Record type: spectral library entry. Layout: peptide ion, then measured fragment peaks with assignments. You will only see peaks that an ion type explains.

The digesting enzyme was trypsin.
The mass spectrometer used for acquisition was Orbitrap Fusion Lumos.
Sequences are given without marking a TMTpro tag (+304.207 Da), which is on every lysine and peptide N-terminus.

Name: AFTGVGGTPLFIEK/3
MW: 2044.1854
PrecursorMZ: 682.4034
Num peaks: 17
183.149 26 internal PL-CO
211.144 30 internal PL
305.215 28 cleaved tag
358.212 16 internal PLF
376.253 19 b1
451.320 100 y1
523.320 18 b2
580.364 83 y2
624.370 15 b3
693.447 53 y3
780.459 27 b5
840.511 41 y4
894.504 23 b7
967.560 16 a8
977.539 18 b8-H2O
995.553 32 b8
1050.645 12 y6
Match confidence: secure, 99%